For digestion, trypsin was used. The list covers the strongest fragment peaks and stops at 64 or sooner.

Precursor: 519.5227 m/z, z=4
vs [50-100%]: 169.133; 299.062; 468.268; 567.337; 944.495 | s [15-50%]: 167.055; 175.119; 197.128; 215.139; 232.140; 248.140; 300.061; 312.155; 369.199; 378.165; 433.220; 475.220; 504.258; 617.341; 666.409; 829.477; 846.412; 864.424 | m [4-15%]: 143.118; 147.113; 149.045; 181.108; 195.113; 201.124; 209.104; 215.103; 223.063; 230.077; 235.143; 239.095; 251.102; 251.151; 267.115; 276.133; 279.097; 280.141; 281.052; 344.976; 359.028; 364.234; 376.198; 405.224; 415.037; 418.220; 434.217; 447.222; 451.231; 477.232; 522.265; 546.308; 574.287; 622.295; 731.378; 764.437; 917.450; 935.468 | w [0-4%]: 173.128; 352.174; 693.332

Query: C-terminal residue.
Arginine, R.

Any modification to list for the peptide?
No, nothing to report.

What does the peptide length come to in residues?
The peptide has 19 residues.

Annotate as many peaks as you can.
175.119	y1
232.140	y2
369.199	y3
468.268	y4
567.337	y5
666.409	y6
829.477	y7
944.495	y8
451.231	b4
522.265	b5
864.424	b8
935.468	b9
352.174	y3-17
433.220	b4-18
504.258	b5-18
617.341	b6-18
731.378	b7-18
846.412	b8-18
917.450	b9-18
215.139	a2
169.133	int(PV-28)
181.108	int(AH-28)
197.128	int(PV)
209.104	int(AH)
215.103	int(VD)
230.077	int(ND)
251.102	int(DY-28)
279.097	int(DY)
280.141	int(AHA)
312.155	int(PVD)
378.165	int(VDY)
475.220	int(PVDY)
477.232	int(VDYV)
574.287	int(PVDYV)

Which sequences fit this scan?
EIAHALNDAPVDYVVVHGR
Estimated confidence: almost certain

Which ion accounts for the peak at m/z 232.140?
The ion observed at m/z 232.140 is y2. It represents the last 2 residues (GR), charge 1+.

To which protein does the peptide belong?
Probable tRNA-dihydrouridine synthase (dus, O25427, Helicobacter pylori), residues 150 to 168.

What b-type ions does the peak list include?
b4, b5, b8 and b9.